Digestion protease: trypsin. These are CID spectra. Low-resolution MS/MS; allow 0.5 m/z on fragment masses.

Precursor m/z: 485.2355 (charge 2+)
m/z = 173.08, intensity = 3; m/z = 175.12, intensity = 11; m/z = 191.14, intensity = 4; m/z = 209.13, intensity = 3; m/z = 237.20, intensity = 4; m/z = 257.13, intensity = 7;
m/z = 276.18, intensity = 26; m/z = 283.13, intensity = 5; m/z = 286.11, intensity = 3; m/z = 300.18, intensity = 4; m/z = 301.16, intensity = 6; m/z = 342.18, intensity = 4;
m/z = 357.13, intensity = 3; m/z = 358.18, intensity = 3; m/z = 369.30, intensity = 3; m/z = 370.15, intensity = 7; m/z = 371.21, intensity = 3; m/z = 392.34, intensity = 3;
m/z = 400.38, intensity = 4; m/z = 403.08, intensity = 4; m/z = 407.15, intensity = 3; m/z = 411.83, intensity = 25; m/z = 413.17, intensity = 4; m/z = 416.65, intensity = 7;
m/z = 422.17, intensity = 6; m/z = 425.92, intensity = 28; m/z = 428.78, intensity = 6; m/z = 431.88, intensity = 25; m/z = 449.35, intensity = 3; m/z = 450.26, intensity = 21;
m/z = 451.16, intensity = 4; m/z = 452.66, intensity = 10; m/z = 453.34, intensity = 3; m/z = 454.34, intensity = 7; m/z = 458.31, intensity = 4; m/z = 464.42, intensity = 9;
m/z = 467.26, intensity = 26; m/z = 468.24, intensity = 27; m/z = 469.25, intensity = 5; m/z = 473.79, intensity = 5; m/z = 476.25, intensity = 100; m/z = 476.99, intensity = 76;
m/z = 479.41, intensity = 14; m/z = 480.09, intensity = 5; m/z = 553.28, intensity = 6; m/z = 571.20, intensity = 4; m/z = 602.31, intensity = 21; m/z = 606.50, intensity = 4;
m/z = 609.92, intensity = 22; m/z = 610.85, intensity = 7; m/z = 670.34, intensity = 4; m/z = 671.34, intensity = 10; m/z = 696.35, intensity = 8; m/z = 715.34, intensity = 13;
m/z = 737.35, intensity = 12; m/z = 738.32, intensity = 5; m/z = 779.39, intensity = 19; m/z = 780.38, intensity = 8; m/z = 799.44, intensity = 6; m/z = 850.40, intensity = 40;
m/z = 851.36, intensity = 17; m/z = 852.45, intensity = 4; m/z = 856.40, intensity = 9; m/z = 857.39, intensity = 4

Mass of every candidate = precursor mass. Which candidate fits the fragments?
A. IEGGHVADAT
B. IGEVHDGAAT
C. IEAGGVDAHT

(B)
Matched b and y ions by option: 10 for A, 12 for B and 7 for C.

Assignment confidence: firm, 99%
Ion assignments: 173.08 is y2-H2O | 191.14 is y2 | 300.18 is b3 | 301.16 is y4-H2O | 425.92 is b9 2+ | 476.25 is precursor-H2O 2+ | 553.28 is y6-H2O | 571.20 is y6 | 670.34 is y7 | 779.39 is b8 | 780.38 is b8 isotope | 799.44 is y8 | 850.40 is b9 | 851.36 is b9 isotope | 856.40 is y9 | 857.39 is y9 isotope